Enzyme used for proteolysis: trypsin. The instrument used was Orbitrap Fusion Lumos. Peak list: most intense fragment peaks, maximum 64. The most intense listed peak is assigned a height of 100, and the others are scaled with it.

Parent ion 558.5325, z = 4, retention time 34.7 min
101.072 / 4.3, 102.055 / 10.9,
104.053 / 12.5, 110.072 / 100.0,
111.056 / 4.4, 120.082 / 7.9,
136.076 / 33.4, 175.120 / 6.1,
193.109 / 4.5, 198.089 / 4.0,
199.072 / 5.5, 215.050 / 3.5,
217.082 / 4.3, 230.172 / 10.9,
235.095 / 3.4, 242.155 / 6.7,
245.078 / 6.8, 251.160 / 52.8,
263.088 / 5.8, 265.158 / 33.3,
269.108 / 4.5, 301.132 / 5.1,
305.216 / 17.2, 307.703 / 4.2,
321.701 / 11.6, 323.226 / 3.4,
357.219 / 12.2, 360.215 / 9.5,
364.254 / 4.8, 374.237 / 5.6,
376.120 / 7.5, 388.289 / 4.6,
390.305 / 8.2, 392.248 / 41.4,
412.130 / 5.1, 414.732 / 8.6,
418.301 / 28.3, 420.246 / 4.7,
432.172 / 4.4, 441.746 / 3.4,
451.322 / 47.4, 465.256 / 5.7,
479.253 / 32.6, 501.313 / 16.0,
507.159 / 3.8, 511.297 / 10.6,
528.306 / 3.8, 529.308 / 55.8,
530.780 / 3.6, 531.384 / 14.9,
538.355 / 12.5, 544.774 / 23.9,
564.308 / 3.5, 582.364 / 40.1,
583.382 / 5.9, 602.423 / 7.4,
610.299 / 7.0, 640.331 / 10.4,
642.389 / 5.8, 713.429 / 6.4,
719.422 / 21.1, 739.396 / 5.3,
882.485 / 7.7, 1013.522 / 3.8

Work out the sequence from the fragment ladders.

Precursor m/z 558.5325 at 4+ works out to 2230.101 Da neutral mass.

y ions read from the C-terminal end; the starting point is water plus a proton (19.018):
y1 451.322: +432.304 = K(+304.21)
y2 582.364: +131.042 = M
y3 719.422: +137.058 = H
y4 882.485: +163.063 = Y
y5 1013.522: +131.037 = M
Delta (MH+ - last y): 1217.59 = an unassigned stretch

The b series goes from the N-terminus, and its starting value is a proton (1.007):
b1 392.248: +391.241 = S with the terminal +304.21
b2 529.308: +137.060 = H
b3 642.389: +113.081 = L/I
b4 713.429: +71.040 = A

Given the precursor mass, the b ion at 713.429 and the y ion at 1013.522 break bonds that are 505.16 apart: an unassigned stretch

Sequence with mass gaps: (tmtpro)-SHLA{505.16}MYHMK(tmtpro). Any L could be I.

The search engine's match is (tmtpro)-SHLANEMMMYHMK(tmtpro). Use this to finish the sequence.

NEMM accounts for the 505.16 gap (calc. 505.166).
The peptide's calculated mass is 2230.102 Da.

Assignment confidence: 0.99
What each peak is:
102.055  imm. E
104.053  imm. M
110.072  imm. H
136.076  imm. Y
235.095  internal-MM-28
263.088  internal-MM
265.158  b2^2
269.108  internal-HM
301.132  internal-YH
305.216  intact tag
321.701  b3^2
357.219  b4^2
360.215  y3^2
364.254  a1
392.248  b1
432.172  internal-MYH
441.746  y4^2
451.322  y1
501.313  a2
511.297  b2-18
529.308  b2
582.364  y2
642.389  b3
713.429  b4
719.422  y3
882.485  y4
1013.522  y5